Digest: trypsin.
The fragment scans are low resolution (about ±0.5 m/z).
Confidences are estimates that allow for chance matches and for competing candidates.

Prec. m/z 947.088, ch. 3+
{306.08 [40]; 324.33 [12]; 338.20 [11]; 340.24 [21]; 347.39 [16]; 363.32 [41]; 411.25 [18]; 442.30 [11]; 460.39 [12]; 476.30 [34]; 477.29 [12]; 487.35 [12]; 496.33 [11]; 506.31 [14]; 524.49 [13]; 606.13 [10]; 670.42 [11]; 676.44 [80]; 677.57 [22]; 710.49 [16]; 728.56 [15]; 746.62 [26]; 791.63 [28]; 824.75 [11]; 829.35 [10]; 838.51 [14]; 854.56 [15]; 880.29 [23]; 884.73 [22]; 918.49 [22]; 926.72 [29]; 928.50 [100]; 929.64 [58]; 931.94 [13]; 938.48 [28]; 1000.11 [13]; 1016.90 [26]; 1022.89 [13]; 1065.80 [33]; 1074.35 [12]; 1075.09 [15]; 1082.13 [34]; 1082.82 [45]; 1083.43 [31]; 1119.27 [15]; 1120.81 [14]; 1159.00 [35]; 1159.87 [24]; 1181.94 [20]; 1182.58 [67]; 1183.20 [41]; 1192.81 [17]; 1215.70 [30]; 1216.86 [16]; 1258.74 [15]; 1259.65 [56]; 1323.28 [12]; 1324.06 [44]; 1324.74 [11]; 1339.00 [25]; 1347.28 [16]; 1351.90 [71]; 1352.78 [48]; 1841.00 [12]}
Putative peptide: HGESLWNQENRFC[Carbamidomethyl]GWFDAELSEK - firm
PTMs: carbamidomethylation on C13
Chemical formula: C125H175N35O40S
Theoretical neutral mass: 2838.2456 Da
Precursor neutral mass: 2838.242 Da
Marked peaks:
{306.08 [40] ?; 324.33 [12] b3; 338.20 [11] ?; 340.24 [21] ?; 347.39 [16] ?; 363.32 [41] y3; 411.25 [18] b4; 442.30 [11] ?; 460.39 [12] ?; 476.30 [34] y4; 477.29 [12] y4 M+1; 487.35 [12] ?; 496.33 [11] a5; 506.31 [14] b5-H2O; 524.49 [13] b5; 606.13 [10] ?; 670.42 [11] ?; 676.44 [80] y6; 677.57 [22] y6 M+1; 710.49 [16] b6; 728.56 [15] ?; 746.62 [26] ?; 791.63 [28] y7; 824.75 [11] ?; 829.35 [10] ?; 838.51 [14] ?; 854.56 [15] ?; 880.29 [23] y14++; 884.73 [22] ?; 918.49 [22] ?; 926.72 [29] ?; 928.50 [100] ?; 929.64 [58] ?; 931.94 [13] ?; 938.48 [28] y8; 1000.11 [13] ?; 1016.90 [26] ?; 1022.89 [13] ?; 1065.80 [33] y17++; 1074.35 [12] ?; 1075.09 [15] ?; 1082.13 [34] ?; 1082.82 [45] b17++; 1083.43 [31] ?; 1119.27 [15] ?; 1120.81 [14] ?; 1159.00 [35] y18++; 1159.87 [24] ?; 1181.94 [20] ?; 1182.58 [67] b19++; 1183.20 [41] ?; 1192.81 [17] ?; 1215.70 [30] ?; 1216.86 [16] ?; 1258.74 [15] y20++; 1259.65 [56] ?; 1323.28 [12] y21++; 1324.06 [44] ?; 1324.74 [11] ?; 1339.00 [25] ?; 1347.28 [16] b22++; 1351.90 [71] y22++; 1352.78 [48] ?; 1841.00 [12] ?}